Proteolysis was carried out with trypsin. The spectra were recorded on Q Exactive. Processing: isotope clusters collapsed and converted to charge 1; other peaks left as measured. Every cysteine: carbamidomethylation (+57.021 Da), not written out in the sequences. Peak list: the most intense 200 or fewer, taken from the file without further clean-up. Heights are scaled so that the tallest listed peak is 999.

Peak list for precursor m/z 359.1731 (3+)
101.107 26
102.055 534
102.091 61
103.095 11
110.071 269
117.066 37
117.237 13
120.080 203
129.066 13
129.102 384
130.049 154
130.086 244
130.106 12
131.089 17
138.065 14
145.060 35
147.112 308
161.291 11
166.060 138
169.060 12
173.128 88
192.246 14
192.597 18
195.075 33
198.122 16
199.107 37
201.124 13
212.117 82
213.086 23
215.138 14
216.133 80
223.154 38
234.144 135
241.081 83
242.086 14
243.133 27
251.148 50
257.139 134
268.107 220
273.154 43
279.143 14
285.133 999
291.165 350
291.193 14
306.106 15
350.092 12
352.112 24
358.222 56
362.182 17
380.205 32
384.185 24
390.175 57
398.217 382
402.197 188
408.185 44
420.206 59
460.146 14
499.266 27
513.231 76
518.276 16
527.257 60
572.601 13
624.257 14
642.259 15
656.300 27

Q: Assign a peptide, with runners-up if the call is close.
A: FHIEEEGSK - almost certain

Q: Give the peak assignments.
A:
101.107 imm K
102.055 imm E
110.071 imm H
117.066 internal GS-28
120.080 imm F
129.102 y(1)-18
130.086 y(1)-17
130.106 y(1)-18 M+1
131.089 y(1)-17 M+1
145.060 internal GS
147.112 y(1)
215.138 internal IE-28
216.133 y(2)-18
223.154 internal HI-28
234.144 y(2)
243.133 internal IE
251.148 internal HI
257.139 a(2)
273.154 y(3)-18
285.133 b(2)
291.165 y(3)
380.205 b(3)-18
398.217 b(3)
402.197 y(4)-18
420.206 y(4)
499.266 a(4)
527.257 b(4)
656.300 b(5)

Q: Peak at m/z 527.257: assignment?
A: m/z 527.257 is b(4): the first 4 residues (FHIE), charge 1+.

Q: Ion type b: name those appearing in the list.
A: b2, b3, b4 and b5.

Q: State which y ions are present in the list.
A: y1, y2, y3 and y4.